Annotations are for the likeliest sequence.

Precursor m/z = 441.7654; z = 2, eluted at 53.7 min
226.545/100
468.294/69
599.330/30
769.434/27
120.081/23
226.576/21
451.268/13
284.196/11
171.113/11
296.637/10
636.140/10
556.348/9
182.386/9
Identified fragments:
mz,ion
468.294,y4
599.330,y5
769.434,y7
451.268,y4-NH3
284.196,b3
171.113,b2
Potential peptides:
1) LGIMPPVR, secure, 99%
Modifications: none
Monoisotopic mass: 881.5157 Da
Precursor mass error: +0.6 ppm
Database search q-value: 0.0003
Protein's organism: Fervidobacterium pennivorans
Stretches of unproven order: P5-R8

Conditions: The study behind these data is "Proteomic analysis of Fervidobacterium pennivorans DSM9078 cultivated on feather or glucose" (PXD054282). The sample was sourced from Fervidobacterium pennivorans DSM 9078. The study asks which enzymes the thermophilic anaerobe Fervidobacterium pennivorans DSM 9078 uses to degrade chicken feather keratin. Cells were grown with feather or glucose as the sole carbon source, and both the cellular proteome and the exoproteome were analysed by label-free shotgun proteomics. Recorded for this sample: strain: DSM 9078; genome: CP003260. The digesting enzyme was trypsin. Instrument | Orbitrap Exploris 480.